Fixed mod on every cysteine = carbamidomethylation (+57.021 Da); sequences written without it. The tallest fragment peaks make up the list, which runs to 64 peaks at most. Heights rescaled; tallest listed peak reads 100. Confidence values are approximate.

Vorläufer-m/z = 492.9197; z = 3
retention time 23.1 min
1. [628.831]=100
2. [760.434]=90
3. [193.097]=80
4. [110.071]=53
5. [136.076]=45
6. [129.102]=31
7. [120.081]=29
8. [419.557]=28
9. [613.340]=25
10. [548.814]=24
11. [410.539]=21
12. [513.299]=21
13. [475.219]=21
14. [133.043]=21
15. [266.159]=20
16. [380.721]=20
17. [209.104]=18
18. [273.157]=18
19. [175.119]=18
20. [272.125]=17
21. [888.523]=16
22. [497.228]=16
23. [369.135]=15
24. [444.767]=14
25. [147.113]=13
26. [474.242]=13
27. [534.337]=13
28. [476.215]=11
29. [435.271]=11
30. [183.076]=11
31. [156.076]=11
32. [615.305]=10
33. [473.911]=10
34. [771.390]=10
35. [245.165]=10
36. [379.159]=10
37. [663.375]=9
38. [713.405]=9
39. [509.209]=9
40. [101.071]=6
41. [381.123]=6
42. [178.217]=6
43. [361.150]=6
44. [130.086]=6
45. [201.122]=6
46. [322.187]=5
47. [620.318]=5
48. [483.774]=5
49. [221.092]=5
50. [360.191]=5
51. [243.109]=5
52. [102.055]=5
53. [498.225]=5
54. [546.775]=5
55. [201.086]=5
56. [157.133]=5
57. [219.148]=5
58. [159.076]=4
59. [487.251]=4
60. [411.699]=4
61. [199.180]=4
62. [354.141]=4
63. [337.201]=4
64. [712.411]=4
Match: GYCAHKPEVIFR, very high, 99%
Chemical formula: C67H101N19O17S; Calculated mass: 1475.7344 Da; Error: +2.0 ppm; Cleavages seen: 11 of 11; Peptide ends: one end was not made by the enzyme
What each peak is:
102.055 → imm(E)
110.071 → imm(H)
120.081 → imm(F)
133.043 → imm(C(cam))
136.076 → imm(Y)
175.119 → y1
193.097 → a2
209.104 → internal-AH
221.092 → b2
266.159 → internal-HK
322.187 → y2
337.201 → internal-AHK
369.135 → internal-CAH
380.721 → y6(2+)
381.123 → b3
419.557 → y10(3+)
435.271 → y3
444.767 → y7(2+)
473.911 → y11(3+)
474.242 → y11(3+) iso1
497.228 → internal-CAHK
498.225 → internal-CAHK iso1
513.299 → y8(2+)
534.337 → y4
548.814 → y9(2+)
620.318 → y10-NH3(2+)
628.831 → y10(2+)
663.375 → y5
760.434 → y6
888.523 → y7

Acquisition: Experimental condition: run type: standard; material: synthetic tryptic peptide pool. Run on Orbitrap Fusion ETD, fragmented with HCD. Sample: chemically synthesised peptides.